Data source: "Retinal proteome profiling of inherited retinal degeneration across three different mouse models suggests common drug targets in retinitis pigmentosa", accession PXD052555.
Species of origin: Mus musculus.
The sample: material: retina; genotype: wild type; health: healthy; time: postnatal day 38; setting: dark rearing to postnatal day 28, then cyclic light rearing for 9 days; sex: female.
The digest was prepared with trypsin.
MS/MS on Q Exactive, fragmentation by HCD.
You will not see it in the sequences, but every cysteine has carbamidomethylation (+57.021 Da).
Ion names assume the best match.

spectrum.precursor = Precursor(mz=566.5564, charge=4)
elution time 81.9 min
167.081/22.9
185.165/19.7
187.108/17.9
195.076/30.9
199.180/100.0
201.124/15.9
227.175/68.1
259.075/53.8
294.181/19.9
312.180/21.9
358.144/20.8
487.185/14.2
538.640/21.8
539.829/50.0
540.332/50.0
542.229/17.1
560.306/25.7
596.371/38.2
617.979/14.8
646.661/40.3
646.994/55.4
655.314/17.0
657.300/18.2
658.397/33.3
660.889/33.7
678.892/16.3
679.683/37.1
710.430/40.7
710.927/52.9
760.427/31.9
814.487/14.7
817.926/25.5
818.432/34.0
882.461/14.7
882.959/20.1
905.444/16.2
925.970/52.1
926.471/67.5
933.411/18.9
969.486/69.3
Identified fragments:
  658.397 y5
  814.487 y7
  678.892 y12++
  760.427 y13++
  817.926 y14++
  882.461 y15++
  925.970 y16++
  969.486 y17++
  646.661 y17+++
  679.683 y18+++
  227.175 b2
  199.180 a2
  646.994 y17+++ iso1
  818.432 y14++ iso1
  882.959 y15++ iso1
  926.471 y16++ iso1
Proposed sequence: LLVSSEDYGRDLTGVQNLRK [90%]
Elemental formula: C97H163N29O33 | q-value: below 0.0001 | Source protein: Spectrin alpha chain, non-erythrocytic 1 (Sptan1, P16546) | Species: Mus musculus | Order not fixed by the main ion series: G9-T13, G14-V15, Q16-K20